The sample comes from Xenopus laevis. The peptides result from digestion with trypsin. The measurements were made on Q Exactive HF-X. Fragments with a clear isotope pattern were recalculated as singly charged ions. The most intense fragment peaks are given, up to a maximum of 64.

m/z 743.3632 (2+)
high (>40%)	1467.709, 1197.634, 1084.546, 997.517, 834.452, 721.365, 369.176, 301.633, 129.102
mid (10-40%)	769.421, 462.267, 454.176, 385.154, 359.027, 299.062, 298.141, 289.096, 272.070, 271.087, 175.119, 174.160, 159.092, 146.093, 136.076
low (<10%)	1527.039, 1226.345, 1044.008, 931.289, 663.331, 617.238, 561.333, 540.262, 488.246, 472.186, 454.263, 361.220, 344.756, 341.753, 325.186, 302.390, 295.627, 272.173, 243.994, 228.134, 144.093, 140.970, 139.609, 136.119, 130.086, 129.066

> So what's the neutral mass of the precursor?
With 1.00728 as the proton mass, (m/z − 1.00728) × 2 = 1484.712 Da.

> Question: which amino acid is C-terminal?
That is arginine (R).

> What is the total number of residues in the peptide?
Number of residues: 12.

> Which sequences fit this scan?
QC[+57.0215]ISYLC[+57.0215]VTSVR (confident, 99%)

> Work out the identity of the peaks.
1084.546 → y_9
721.365 → y_6
1197.634 → y_10
834.452 → y_7
997.517 → y_8
272.070 → b_2-NH3
289.096 → b_2
462.267 → y_4
136.076 → immonium Y
175.119 → y_1
271.087 → b_2-H2O
385.154 → b_3-NH3
472.186 → b_4-NH3
361.220 → y_3
561.333 → y_5